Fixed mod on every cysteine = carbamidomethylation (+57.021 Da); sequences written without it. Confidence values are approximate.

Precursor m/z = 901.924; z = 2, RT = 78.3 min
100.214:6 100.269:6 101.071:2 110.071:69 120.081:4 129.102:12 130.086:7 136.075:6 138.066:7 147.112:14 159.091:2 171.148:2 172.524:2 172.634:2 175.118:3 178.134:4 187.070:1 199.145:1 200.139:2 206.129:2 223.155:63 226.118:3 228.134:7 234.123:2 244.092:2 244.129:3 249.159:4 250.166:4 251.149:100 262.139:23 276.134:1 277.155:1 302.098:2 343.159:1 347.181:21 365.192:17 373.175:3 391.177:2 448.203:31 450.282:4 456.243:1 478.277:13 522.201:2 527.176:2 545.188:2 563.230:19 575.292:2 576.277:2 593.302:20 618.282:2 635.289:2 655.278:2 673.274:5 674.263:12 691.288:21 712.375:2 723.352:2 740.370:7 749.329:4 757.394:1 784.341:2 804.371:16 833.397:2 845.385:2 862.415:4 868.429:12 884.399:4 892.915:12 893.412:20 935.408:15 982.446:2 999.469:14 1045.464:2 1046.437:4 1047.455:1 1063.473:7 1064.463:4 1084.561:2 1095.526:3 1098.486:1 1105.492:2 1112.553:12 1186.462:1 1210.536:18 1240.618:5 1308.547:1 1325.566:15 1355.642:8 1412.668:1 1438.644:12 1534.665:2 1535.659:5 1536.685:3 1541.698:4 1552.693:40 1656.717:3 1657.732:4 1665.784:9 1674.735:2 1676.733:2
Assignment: HLNLDFQMIQDGEDK 99%
Modified residues: none
Molecular formula: C77H119N21O27S
Calculated mass: 1801.8305 Da
Share of listed intensity explained: 88%
Bond coverage: 14 of 14
Source protein: Large ribosomal subunit protein uL6 alpha-beta domain-containing protein (AXG93_1913s1940, A0A176WLA8)
Taxon: Marchantia polymorpha
Measured neutral mass: 1801.833 Da
Order not shown by the fragments: none
Assigned peaks:
101.071,Q immonium
110.071,H immonium
120.081,F immonium
129.102,y1-H2O+
130.086,y1-NH3+
147.112,y1+
187.070,internal GE
200.139,internal LN-CO
223.155,a2+
228.134,internal LN
244.092,internal QD
244.129,y2-H2O+
251.149,b2+
262.139,y2+
276.134,internal FQ
302.098,internal DGE
343.159,internal NLD
347.181,b3-H2O+
365.192,b3+
373.175,y3-H2O+
391.177,y3+
448.203,y4+
450.282,a4+
456.243,internal LNLD
478.277,b4+
522.201,internal DFQM
563.230,y5+
575.292,b5-H2O+
576.277,b5-NH3+
593.302,b5+
673.274,y6-H2O+
674.263,y6-NH3+
691.288,y6+
712.375,a6+
740.370,b6+
804.371,y7+
833.397,y14++
868.429,b7+
892.915,precursor-H2O++
893.412,precursor-NH3++
935.408,y8+
982.446,b8-NH3+
999.469,b8+
1045.464,y9-H2O+
1046.437,y9-NH3+
1063.473,y9+
1084.561,a9+
1095.526,b9-NH3+
1112.553,b9+
1210.536,y10+
1240.618,b10+
1308.547,y11-NH3+
1325.566,y11+
1355.642,b11+
1412.668,b12+
1438.644,y12+
1535.659,y13-NH3+
1541.698,b13+
1552.693,y13+
1656.717,b14+
1657.732,b14+ isotope
1665.784,y14+

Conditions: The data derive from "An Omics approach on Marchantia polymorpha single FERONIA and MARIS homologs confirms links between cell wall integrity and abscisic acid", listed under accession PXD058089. Sample from Marchantia polymorpha. Thalli with rhizoids ground, urea/DTT extraction, chloroform-methanol precipitation, trypsin digest; pooled library SCX StageTip fractionation; EASY-nLC 1200 C18 nanoLC, Q Exactive Plus, data-dependent Top15 HCD. Experimental condition: run type: fraction series; material: thallus with rhizoids; pooled conditions: Tak-1, Tak-2, Mpfer-1, Mpmri-1; extract: strong cation exchange fractionation; fraction: SCX fraction 8. The protease used was trypsin. The instrument in this experiment was Q Exactive Plus; ions were fragmented by HCD.